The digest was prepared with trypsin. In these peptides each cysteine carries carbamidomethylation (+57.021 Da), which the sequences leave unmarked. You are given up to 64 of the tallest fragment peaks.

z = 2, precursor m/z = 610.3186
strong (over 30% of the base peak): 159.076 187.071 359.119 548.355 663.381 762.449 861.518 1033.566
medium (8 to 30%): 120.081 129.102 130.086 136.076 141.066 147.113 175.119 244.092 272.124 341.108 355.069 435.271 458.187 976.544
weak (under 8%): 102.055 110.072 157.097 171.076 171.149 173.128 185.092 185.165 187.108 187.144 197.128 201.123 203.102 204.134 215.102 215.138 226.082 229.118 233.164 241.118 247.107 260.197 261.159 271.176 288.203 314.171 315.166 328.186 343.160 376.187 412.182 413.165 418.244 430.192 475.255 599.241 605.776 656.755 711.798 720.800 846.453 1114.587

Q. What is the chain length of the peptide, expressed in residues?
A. The peptide is 11 residues long.

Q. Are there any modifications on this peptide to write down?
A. Modifications to report: none.

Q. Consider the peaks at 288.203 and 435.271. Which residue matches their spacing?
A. For a gap of 147.068, the match is phenylalanine (F), with residue mass 147.068.

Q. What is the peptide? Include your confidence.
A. DAGDVVEVFLR - 0.99

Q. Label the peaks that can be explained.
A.
762.449 → y6
159.076 → a2
663.381 → y5
187.071 → b2
359.119 → b4
861.518 → y7
1033.566 → y9
175.119 → y1
244.092 → b3
435.271 → y3
976.544 → y8
120.081 → Imm-F
458.187 → b5
341.108 → b4-H2O
272.124 → internal GDV
288.203 → y2
187.108 → internal DV-CO
430.192 → a5
215.102 → internal DV
201.123 → internal VE-CO
418.244 → y3-NH3
271.176 → y2-NH3
376.187 → internal EVF
261.159 → internal FL
328.186 → internal VVE
233.164 → internal FL-CO
226.082 → b3-H2O
229.118 → internal VE
343.160 → internal AGDV
475.255 → internal VEVF
314.171 → internal DVV
102.055 → Imm-E

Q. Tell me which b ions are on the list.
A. b2, b3, b4 and b5.

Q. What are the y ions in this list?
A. y1, y2, y3, y5, y6, y7, y8 and y9.

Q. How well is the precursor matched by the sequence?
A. Referenced to the computed m/z of 610.3195, the error is -1.5 ppm.

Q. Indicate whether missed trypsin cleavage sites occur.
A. The peptide contains none.